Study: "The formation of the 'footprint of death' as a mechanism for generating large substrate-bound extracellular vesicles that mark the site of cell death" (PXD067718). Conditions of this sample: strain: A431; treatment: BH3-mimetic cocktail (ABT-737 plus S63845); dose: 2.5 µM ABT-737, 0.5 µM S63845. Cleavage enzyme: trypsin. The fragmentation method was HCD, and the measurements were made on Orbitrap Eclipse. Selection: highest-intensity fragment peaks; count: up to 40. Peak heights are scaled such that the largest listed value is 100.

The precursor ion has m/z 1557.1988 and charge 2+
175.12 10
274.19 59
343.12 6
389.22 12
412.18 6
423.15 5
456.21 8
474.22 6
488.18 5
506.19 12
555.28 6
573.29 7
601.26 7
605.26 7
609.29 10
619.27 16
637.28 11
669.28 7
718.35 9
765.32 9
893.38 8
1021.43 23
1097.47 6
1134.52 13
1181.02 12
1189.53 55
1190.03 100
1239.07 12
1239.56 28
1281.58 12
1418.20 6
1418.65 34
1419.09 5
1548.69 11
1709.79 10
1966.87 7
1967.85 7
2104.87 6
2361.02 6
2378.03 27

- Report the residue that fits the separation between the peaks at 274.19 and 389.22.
  The residue matching the gap of 115.03 is aspartate (D), residue mass 115.03.

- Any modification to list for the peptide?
  Yes. Modification entry: carbamidomethylation on C22.

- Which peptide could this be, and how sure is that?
  YDGSTIVPGEQGAEYQHFIQQC(+57.02)TDDVR
Estimated confidence: 0.99

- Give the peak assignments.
  175.12 y1, 274.19 y2, 389.22 y3, 765.32 y6, 893.38 y7, 1021.43 y8, 1134.52 y9, 1281.58 y10, 1418.65 y11, 1709.79 y13, 1966.87 y16, 2378.03 y20, 1189.53 y20²⁺, 1239.07 y21²⁺, 423.15 b4, 637.28 b6, 2361.02 y20-NH3, 1181.02 y20-NH3²⁺, 506.19 b5-H2O, 619.27 b6-H2O, 718.35 b7-H2O, 609.29 a6, 1548.69 precursor-NH3²⁺, 412.18 PGEQ internal, 1190.03 y20²⁺ 13C, 1239.56 y21²⁺ 13C

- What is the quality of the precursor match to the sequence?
  Referenced to the computed m/z of 1557.1989, the error is -0.1 ppm.

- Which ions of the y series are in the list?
  y1, y2, y3, y6, y7, y8, y9, y10, y11, y13, y16, y20 and y21.

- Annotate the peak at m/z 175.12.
  m/z 175.12 corresponds to y1, i.e. the last residue (R), charge 1+.